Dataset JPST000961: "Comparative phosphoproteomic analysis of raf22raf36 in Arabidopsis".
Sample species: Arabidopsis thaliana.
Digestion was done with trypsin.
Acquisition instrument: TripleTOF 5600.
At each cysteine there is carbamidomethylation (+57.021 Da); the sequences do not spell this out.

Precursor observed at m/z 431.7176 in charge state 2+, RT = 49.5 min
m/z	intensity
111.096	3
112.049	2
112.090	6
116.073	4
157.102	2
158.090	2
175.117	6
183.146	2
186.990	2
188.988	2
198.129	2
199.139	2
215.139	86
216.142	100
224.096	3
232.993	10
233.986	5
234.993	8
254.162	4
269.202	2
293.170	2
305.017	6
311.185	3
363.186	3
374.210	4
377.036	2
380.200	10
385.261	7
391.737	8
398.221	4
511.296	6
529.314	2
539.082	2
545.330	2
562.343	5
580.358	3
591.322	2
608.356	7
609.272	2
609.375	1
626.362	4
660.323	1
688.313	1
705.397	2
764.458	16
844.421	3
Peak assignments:
175.117 y1
385.261 y3
609.272 y5
254.162 b2
311.185 b3
688.313 b6
158.090 y1-NH3
511.296 y5-H3PO4
608.356 y6-H3PO4
293.170 b3-H2O
380.200 b4-H3PO4
660.323 a6
Proposed sequence: RPGS(+79.97)PIR [90%]
Mods: phosphorylation on S4 | Molecular formula: C33H60N13O12P | Theoretical neutral mass: 861.4222 Da | Error: -1.8 ppm | Share of listed intensity explained: 14% | Bonds covered: 4 of 6